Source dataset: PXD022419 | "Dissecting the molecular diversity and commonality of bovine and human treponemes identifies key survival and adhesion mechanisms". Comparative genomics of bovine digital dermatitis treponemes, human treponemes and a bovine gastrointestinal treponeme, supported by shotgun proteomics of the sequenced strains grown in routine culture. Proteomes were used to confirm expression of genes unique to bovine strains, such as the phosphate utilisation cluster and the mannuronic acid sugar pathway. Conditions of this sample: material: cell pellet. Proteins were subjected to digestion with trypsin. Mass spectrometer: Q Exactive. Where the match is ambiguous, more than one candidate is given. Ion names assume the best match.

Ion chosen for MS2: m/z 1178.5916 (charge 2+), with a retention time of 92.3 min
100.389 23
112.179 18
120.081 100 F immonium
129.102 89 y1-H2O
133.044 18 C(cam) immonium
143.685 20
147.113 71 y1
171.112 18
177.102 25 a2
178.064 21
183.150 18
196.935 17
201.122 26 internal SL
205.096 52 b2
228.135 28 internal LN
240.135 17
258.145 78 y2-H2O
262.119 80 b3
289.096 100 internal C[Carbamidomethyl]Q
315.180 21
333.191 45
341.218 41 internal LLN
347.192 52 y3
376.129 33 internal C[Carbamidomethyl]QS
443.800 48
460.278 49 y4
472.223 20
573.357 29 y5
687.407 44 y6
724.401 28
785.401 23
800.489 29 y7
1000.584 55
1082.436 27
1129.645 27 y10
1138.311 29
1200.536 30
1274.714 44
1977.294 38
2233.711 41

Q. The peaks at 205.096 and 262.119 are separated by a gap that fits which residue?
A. Measured gap 57.023 versus residue mass 57.021: a match to glycine (G).

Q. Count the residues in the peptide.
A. The peptide has 21 residues.

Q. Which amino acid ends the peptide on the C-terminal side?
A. It is lysine (K).

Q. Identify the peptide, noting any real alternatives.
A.
#1 GFGVC[Carbamidomethyl]QSC[Carbamidomethyl]FAIESLLNILAEK 99%